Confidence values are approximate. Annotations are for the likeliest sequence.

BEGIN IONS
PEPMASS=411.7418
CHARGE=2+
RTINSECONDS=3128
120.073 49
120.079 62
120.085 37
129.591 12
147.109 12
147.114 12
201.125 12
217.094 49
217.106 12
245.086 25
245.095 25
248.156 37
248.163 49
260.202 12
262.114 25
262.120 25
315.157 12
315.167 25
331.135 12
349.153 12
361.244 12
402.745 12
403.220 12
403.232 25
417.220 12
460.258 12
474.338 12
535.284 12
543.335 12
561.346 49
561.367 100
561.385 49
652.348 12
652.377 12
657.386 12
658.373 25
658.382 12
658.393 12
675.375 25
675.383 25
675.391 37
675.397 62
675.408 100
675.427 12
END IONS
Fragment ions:
* 147.114 = y1 +K
* 248.163 = y2 +T
* 361.244 = y3 +I
* 474.338 = y4 +L
* 561.367 = y5 +S
* 675.408 = y6 +N
* 262.120 = b2 +FN
* 349.153 = b3 +S
* 658.373 = y6-NH3
* 245.095 = b2-NH3
* 403.232 = prec-NH3++
* 201.125 = SL internal
* 315.167 = NSL internal
* 120.079 = imm F
Peptide: FNSLITK (99%)
Cleavages seen: 6 of 6 | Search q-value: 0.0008 | Protein match: 6,7-dimethyl-8-ribityllumazine synthase (CHLRE_02g088850v5, A8I8Z1) | Location: 85-91 | Organism: Chlamydomonas reinhardtii | Neutral mass: 821.469 Da

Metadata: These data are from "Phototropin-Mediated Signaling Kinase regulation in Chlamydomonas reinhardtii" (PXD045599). Origin (species): Chlamydomonas reinhardtii. Cleaved with trypsin. The spectra were recorded on TripleTOF 5600.